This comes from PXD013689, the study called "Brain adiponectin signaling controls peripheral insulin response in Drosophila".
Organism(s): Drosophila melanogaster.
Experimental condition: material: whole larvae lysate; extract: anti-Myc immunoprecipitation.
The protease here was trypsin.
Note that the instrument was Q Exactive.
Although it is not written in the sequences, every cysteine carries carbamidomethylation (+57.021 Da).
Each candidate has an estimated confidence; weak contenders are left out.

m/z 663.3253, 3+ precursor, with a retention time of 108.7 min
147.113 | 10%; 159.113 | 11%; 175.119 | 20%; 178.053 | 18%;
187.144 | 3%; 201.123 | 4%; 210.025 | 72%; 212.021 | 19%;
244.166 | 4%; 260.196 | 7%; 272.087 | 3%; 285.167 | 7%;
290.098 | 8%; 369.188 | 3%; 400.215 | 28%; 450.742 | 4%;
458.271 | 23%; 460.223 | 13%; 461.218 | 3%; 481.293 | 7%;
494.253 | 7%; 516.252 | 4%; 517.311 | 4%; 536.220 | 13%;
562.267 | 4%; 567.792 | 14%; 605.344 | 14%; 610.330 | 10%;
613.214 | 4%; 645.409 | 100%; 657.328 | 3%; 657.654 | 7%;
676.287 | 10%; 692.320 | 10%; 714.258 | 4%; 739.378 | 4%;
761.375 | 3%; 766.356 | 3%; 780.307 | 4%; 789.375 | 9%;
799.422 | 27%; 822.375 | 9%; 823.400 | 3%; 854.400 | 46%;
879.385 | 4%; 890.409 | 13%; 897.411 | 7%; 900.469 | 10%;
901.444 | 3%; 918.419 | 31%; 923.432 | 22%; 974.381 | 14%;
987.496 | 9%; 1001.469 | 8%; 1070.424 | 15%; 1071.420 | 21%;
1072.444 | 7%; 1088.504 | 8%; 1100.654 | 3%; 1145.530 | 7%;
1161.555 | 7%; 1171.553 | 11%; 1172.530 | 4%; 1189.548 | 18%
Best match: RQPVEEDFSTHGFPSVR
Confidence in the match: 99%
Modifications: none; Theoretical neutral mass: 1986.9548 Da; Precursor error: -0.4 ppm; Share of listed intensity explained: 38%; Bonds covered: 11 of 16; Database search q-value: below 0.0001
Marked peaks: y1 +R 175.119; y4 +PSV 458.271; y5 +F 605.344; y7 +HG 799.422; y7++ 400.215; y8 +T 900.469; y8++ 450.742; y9 +S 987.496; y9++ 494.253; y10++ +F 567.792; b2 +RQ 285.167; b4 +PV 481.293; b5 +E 610.330; b6 +E 739.378; b7 +D 854.400; b8 +F 1001.469; b9 +S 1088.504; b10 +T 1189.548; b12++ +HG 692.320; b10-H2O 1171.553; b10-NH3 1172.530; a10 1161.555; precursor-H2O+++ 657.328; precursor-NH3+++ 657.654